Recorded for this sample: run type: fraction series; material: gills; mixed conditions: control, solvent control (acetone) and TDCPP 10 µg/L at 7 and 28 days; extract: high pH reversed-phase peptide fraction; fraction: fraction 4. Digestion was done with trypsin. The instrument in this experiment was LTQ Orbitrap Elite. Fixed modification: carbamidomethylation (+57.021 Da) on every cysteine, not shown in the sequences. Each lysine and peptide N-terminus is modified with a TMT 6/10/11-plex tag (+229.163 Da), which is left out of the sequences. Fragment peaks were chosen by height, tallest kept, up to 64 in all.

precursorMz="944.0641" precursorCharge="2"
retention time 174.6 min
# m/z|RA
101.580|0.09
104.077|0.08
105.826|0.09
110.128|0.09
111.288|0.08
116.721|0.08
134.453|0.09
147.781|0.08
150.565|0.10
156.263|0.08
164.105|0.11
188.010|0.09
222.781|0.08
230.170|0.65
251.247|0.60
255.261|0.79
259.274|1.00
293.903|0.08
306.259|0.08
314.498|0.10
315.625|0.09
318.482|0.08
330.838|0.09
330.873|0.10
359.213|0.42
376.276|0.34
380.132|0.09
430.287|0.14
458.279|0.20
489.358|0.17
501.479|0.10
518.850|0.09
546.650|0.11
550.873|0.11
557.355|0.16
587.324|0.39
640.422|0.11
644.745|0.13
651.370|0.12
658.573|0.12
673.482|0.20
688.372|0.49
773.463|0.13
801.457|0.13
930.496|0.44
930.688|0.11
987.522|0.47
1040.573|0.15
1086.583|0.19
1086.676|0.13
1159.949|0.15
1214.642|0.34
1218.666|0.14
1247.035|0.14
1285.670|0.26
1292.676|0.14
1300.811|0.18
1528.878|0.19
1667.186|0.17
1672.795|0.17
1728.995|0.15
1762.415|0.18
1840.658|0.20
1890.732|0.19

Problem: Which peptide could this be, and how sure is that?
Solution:
- EVETIEGVQALLK (secure)

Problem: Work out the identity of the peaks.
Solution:
* 230.170 = whole tag
* 688.372 = b4
* 987.522 = b7
* 930.496 = b6
* 359.213 = b1
* 587.324 = b3
* 1214.642 = b9
* 376.276 = y1
* 1285.670 = b10
* 458.279 = b2
* 673.482 = y4
* 1086.583 = b8
* 1300.811 = y10
* 489.358 = y2
* 430.287 = a2
* 773.463 = a5
* 801.457 = b5
* 1086.676 = y8